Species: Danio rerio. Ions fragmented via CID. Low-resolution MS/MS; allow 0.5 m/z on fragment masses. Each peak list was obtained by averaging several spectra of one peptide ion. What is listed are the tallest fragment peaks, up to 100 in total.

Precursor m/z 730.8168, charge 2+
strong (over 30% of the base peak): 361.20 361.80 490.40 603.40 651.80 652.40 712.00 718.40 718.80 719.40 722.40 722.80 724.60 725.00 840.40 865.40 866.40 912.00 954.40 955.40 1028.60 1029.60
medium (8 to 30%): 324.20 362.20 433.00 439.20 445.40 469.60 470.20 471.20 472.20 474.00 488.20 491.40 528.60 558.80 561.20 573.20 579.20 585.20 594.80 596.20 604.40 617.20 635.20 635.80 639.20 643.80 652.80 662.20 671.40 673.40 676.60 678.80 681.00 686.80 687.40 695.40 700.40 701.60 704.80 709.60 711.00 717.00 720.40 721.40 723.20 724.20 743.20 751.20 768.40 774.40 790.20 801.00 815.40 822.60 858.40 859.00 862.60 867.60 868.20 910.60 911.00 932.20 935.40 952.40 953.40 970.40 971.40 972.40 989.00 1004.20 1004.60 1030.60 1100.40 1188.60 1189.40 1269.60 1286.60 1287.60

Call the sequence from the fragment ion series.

The precursor at m/z 730.8168, charge 2+, has a neutral mass of 1459.619 Da.

Series: y; read from: C-terminus; start: water plus a proton (19.018):
y2 361.20: +342.18 = a gap (could be R + W, in either order)
y3 490.40: +129.20 = E
y4 603.40: +113.00 = L/I
y5 718.40: +115.00 = D
y6 865.40: +147.00 = F
y7 1028.60: +163.20 = Y
y 1188.60: +160.00 = a gap (could be C + G, in either order)
Between the last y ion and the whole peptide (MH+): 272.03 = a stretch that the mass alone does not identify

From the N-terminus, the b series, with one proton (1.007) as its origin:
b 596.20: +595.19 = a stretch that the mass alone does not identify
b 743.20: +147.00 = F
b 858.40: +115.20 = D
b 971.40: +113.00 = L/I
b 1100.40: +129.00 = E
b 1286.60: +186.20 = W
From the final b ion to the whole peptide (MH+ minus water): 156.02 = R

Putting the steps together: [272.03 Da][160.00 Da]YFDLEWR. This is not a full sequence. L stands for leucine or isoleucine, which have the same mass.

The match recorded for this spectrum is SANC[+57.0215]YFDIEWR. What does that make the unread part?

The gap of 272.03 is SAN, calculated 272.112.
The gap of 160.00 is C[+57.0215], calculated 160.031.
Peptide mass: 1459.619 Da (calculated).

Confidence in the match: high, 99%
Peak labels: 361.20 is y2, 490.40 is y3, 603.40 is y4, 718.40 is y5, 865.40 is y6, 1028.60 is y7, 1188.60 is y8, 651.80 is y9^2+, 596.20 is b5, 743.20 is b6, 858.40 is b7, 971.40 is b8, 1100.40 is b9, 1286.60 is b10, 579.20 is b5-NH3, 840.40 is b7-H2O, 953.40 is b8-H2O, 1269.60 is b10-NH3, 491.40 is y3 iso1, 866.40 is y6 iso1, 972.40 is b8 iso1, 1287.60 is b10 iso1